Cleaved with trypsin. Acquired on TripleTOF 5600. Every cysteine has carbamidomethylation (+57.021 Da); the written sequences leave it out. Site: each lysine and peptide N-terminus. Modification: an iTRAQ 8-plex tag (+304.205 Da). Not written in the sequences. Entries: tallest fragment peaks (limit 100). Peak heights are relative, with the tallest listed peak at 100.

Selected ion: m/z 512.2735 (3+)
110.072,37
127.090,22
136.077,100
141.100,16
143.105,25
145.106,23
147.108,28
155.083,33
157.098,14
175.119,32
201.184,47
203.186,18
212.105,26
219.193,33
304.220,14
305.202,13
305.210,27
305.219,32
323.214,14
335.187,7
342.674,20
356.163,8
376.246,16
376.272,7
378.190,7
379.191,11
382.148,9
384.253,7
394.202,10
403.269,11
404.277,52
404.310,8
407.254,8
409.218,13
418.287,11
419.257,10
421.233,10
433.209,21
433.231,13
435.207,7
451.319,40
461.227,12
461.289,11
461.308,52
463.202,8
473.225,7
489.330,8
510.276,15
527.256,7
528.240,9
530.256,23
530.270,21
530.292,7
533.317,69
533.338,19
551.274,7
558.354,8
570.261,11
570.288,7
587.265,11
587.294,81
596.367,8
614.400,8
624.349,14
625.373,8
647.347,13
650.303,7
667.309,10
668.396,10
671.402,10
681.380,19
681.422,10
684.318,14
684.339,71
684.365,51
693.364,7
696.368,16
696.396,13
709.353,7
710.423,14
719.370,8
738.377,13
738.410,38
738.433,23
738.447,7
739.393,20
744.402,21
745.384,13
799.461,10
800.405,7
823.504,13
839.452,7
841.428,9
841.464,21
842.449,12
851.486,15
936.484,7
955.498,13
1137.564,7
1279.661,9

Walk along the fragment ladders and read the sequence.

From precursor m/z 512.2735 and charge 3+, the neutral mass comes to 1533.799 Da.

The y series is read from the C-terminus and starts from water plus a proton (19.018):
y1 175.119: +156.101 = R
y(n) 433.209: +258.090 = perhaps E + E
y(n) 530.270: +97.061 = P
y(n) 587.294: +57.024 = G
y(n) 684.339: +97.045 = P
Taking the last y ion from MH+ leaves 850.47 = a gap, left open

b ladder, starting at 1.007 for a proton, read from the N-terminus:
b1 404.277: +403.270 = V with the terminal +304.21
b2 461.308: +57.031 = G
b4 681.380: +220.072 = possibly G + Y
b5 738.410: +57.030 = G
b6 851.486: +113.076 = L/I

The steps fix VG<220.072>GLPGP<258.090>R, where a mass stands for residues that they leave open. Mass does not tell L from I, so L stands for either.

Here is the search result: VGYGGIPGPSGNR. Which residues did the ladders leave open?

The gap of 220.072 is YG, calculated 220.085.
The gap of 258.090 is SGN, calculated 258.096.
Calculated mass 1533.821 Da; observed 1533.799 Da.

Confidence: almost certain, 99%
Peak identities:
m/z 136.077: Imm-Y
m/z 175.119: y(1)
m/z 305.210: cleaved tag
m/z 342.674: y(7)++
m/z 404.277: b(1)
m/z 433.209: y(4)
m/z 461.308: b(2)
m/z 530.270: y(5)
m/z 570.261: y(6)-NH3
m/z 587.294: y(6)
m/z 596.367: a(3)
m/z 667.309: y(7)-NH3
m/z 681.380: b(4)
m/z 684.339: y(7)
m/z 738.410: b(5)
m/z 851.486: b(6)